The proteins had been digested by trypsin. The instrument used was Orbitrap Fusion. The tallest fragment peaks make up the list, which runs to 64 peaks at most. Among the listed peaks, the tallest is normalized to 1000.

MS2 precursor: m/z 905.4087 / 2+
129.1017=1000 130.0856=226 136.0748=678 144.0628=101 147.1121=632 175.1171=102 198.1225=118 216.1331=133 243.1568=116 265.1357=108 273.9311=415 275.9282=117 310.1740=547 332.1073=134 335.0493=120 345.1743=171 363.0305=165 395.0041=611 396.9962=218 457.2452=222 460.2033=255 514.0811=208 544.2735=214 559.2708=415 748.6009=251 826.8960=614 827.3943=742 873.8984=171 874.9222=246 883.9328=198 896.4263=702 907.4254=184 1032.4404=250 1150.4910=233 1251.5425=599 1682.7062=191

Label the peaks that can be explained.
y1 +K at 147.1121; y2 +Y at 310.1740; y3 +F at 457.2452; y4 +S at 544.2735; y7 +EYA at 907.4254; y9 +NE at 1150.4910; y10 +T at 1251.5425; b2 +KS at 216.1331; b3 +E at 345.1743; b4 +D at 460.2033; b5 +V at 559.2708; b9 at 1032.4404; y1-18 at 129.1017; y1-17 at 130.0856; b2-18 at 198.1225; int(SED) at 332.1073; imm. Y at 136.0748

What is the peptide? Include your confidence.
1. KSEDVTNEEYASFYK, 0.99